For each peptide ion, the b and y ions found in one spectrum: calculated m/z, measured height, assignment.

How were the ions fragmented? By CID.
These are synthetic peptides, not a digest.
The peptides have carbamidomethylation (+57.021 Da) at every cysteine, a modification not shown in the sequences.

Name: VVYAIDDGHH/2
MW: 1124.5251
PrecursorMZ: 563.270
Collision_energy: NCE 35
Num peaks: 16
199.144 9 b2
347.151 2 y6++
350.157 4 y3
362.207 12 b3
382.670 2 y7++
433.245 15 b4
464.201 100 y8++
513.736 9 y9++
546.329 10 b5
580.211 32 y5
661.356 4 b6
693.295 39 y6
764.332 27 y7
776.383 2 b7
927.396 60 y8
970.463 6 b9

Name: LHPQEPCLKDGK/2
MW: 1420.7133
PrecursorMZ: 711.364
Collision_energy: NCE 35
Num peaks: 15
251.150 29 b2
319.161 2 y3
586.292 64 y10++
605.304 6 b5
609.800 2 b10++
638.311 2 b11++
654.822 6 y11++
702.357 30 b6
817.424 11 y7
946.466 4 y8
975.472 2 b8
1074.525 1 y9
1103.567 4 b9
1171.578 100 y10
1218.594 6 b10

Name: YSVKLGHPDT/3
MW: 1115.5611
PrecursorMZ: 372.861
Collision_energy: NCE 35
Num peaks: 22
120.066 7 y1
235.092 2 y2
239.637 1 b4++
251.103 14 b2
296.179 1 b5++
320.158 6 y6++
324.689 2 b6++
332.145 29 y3
350.171 2 b3
384.206 10 y7++
393.219 34 b7++
433.740 65 y8++
441.745 2 b8++
469.204 10 y4
477.256 100 y9++
478.266 54 b4
499.259 70 b9++
526.226 5 y5
639.310 6 y6
648.372 2 b6
767.405 2 y7
785.430 2 b7